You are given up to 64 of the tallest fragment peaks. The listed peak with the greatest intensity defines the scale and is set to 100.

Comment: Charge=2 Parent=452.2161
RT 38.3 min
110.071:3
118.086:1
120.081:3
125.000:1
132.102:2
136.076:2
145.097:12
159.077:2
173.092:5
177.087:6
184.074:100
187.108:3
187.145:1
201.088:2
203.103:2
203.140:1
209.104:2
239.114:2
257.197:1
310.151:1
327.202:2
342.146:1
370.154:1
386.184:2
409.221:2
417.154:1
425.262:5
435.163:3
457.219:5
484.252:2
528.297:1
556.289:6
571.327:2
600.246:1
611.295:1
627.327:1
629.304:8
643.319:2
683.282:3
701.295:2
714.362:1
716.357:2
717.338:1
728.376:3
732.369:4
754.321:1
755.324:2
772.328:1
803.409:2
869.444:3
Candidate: TETHMTAI (confidence 90%)
Theoretical neutral mass: 902.4168 Da
Mass error: +1.0 ppm
Intensity explained: 9%
Organism: Homo sapiens
Residues the ladder does not order: T1-M5
Assigned peaks:
- 110.071: immonium H
- 683.282: b(6)-H2O
- 203.103: a(2)
- 132.102: y(1)
- 701.295: b(6)
- 342.146: b(6)-H2O²⁺
- 600.246: b(5)
- 772.328: b(7)
- 203.140: y(2)
- 754.321: b(7)-H2O

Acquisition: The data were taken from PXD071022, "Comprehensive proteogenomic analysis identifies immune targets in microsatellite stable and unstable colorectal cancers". The sample under study is from Homo sapiens. The spectra come from peptides that were not subjected to protease digestion. The instrument was Orbitrap Ascend.